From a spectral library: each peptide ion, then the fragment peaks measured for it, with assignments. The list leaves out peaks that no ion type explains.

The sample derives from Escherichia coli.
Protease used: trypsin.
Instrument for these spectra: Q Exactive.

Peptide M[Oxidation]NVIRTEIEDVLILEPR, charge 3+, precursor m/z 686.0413
- <peak mz="175.119" i="13"/> y1
- <peak mz="262.086" i="13"/> b2
- <peak mz="272.171" i="86"/> y2
- <peak mz="361.155" i="23"/> b3
- <peak mz="401.215" i="29"/> y3
- <peak mz="430.718" i="28"/> b7^2+
- <peak mz="514.299" i="100"/> y4
- <peak mz="609.296" i="43"/> b10^2+
- <peak mz="609.795" i="56"/> b10^2+ iso1
- <peak mz="627.383" i="93"/> y5
- <peak mz="740.468" i="71"/> y6
- <peak mz="848.485" i="21"/> y14^2+
- <peak mz="860.430" i="28"/> b7
- <peak mz="954.562" i="20"/> y8
- <peak mz="1217.578" i="44"/> b10
- <peak mz="1316.656" i="25"/> b11
ID confidence: 0.99

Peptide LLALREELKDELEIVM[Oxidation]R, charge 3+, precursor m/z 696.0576
- <peak mz="175.119" i="25"/> y1
- <peak mz="199.180" i="72"/> a2
- <peak mz="227.175" i="42"/> b2
- <peak mz="245.077" i="13"/> int(DE)
- <peak mz="298.212" i="19"/> b3
- <peak mz="357.225" i="17"/> y3-CH4SO
- <peak mz="421.222" i="24"/> y3
- <peak mz="470.309" i="30"/> y4-CH4SO
- <peak mz="534.307" i="40"/> y4
- <peak mz="542.805" i="12"/> y9-CH4SO^2+
- <peak mz="574.803" i="15"/> y9^2+
- <peak mz="582.341" i="24"/> b10-H2O^2+
- <peak mz="591.348" i="53"/> b10^2+
- <peak mz="599.351" i="67"/> y5-CH4SO
- <peak mz="655.869" i="59"/> b11^2+
- <peak mz="663.349" i="79"/> y5
- <peak mz="674.724" i="100"/> precursor-CH4SO^3+
- <peak mz="690.054" i="22"/> precursor-H2O^3+
- <peak mz="712.439" i="43"/> y6-CH4SO
- <peak mz="776.434" i="34"/> y6
- <peak mz="825.483" i="83"/> b7
- <peak mz="841.480" i="35"/> y7-CH4SO
- <peak mz="894.982" i="11"/> y14^2+
- <peak mz="898.500" i="66"/> y15-CH4SO^2+
- <peak mz="905.475" i="27"/> y7
- <peak mz="910.573" i="12"/> a8
- <peak mz="930.499" i="62"/> y15^2+
- <peak mz="938.567" i="100"/> b8
- <peak mz="955.039" i="31"/> y16-CH4SO^2+
- <peak mz="956.506" i="66"/> y8-CH4SO
- <peak mz="987.043" i="20"/> y16^2+
- <peak mz="1020.503" i="57"/> y8
- <peak mz="1066.663" i="17"/> b9
ID confidence: 0.99

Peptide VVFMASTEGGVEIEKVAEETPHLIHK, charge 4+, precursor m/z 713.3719
- <peak mz="120.081" i="31"/> immonium F
- <peak mz="129.102" i="23"/> y1-H2O
- <peak mz="171.149" i="100"/> a2
- <peak mz="175.090" i="11"/> int(MA-CO)
- <peak mz="199.144" i="66"/> b2
- <peak mz="203.085" i="9"/> int(MA)
- <peak mz="251.121" i="75"/> int(FM-CO)
- <peak mz="266.161" i="11"/> y2-H2O
- <peak mz="279.116" i="43"/> int(FM)
- <peak mz="284.172" i="23"/> y2
- <peak mz="343.162" i="10"/> int(EGGV)
- <peak mz="346.212" i="39"/> b3
- <peak mz="350.153" i="14"/> int(FMA)
- <peak mz="372.730" i="8"/> y6^2+
- <peak mz="397.256" i="14"/> y3
- <peak mz="510.340" i="10"/> y4
- <peak mz="744.451" i="35"/> y6
- <peak mz="822.460" i="12"/> y14^2+
- <peak mz="845.500" i="13"/> y7
- <peak mz="877.980" i="8"/> y15-H2O^2+
- <peak mz="886.981" i="22"/> y15^2+
- <peak mz="965.029" i="8"/> y17^2+
- <peak mz="965.529" i="12"/> y17^2+ iso1
- <peak mz="974.542" i="12"/> y8
- <peak mz="985.033" i="11"/> y18-NH3^2+
- <peak mz="993.537" i="46"/> y18^2+
- <peak mz="1058.058" i="18"/> y19^2+
- <peak mz="1058.559" i="36"/> y19^2+ iso1
- <peak mz="1103.588" i="11"/> y9
- <peak mz="1108.582" i="20"/> y20^2+
- <peak mz="1152.098" i="22"/> y21^2+
- <peak mz="1174.621" i="33"/> y10
- <peak mz="1187.616" i="24"/> y22^2+
- <peak mz="1188.117" i="43"/> y22^2+ iso1
- <peak mz="1273.689" i="12"/> y11
ID confidence: 0.99